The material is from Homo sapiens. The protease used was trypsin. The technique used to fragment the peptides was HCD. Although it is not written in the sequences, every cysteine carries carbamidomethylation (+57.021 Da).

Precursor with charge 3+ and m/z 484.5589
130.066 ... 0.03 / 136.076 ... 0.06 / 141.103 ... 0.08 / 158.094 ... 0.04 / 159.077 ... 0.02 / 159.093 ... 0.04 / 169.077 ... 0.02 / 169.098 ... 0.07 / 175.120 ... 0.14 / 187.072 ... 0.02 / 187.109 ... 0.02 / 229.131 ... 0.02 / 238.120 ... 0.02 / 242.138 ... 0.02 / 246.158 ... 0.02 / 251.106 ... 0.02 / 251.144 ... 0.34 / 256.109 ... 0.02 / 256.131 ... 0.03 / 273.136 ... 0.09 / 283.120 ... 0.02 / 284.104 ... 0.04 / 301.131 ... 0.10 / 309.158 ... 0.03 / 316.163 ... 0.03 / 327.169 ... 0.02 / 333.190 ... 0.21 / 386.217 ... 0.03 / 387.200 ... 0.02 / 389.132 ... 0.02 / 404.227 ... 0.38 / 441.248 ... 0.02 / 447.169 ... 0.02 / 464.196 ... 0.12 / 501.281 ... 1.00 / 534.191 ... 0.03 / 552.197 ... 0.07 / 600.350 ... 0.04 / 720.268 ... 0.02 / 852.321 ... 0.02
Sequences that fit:
#1 NWYSDADVPASAR (almost certain)
Molecular formula: C63H90N18O22; Error: +4.9 ppm; Share of listed intensity explained: 93%; Bond coverage: 8 of 12; Precursor neutral mass: 1450.655 Da; Order not shown by the fragments: N1-W2, S4-D7
Explained peaks: y5 501.281, y4 404.227, y5^2+ 251.144, y3 333.190, y1 175.120, b3 464.196, b2 301.131, a2 273.136, internal PA-28 141.103, internal PA 169.098, Y immonium 136.076, y1-17 158.094, W immonium 159.093, b2-17 284.104, y6 600.350, y3-17 316.163, internal PAS 256.131, y4-18 386.217, internal SDAD 389.132, y5-18^2+ 242.138, y2-17 229.131, y2 246.158, b2-18 283.120, y4-17 387.200, internal AS 159.077, b6-17 720.268, internal PASA 327.169, internal YS 251.106, internal DA 187.072, b3-17 447.169, b7 852.321, internal PAS-18 238.120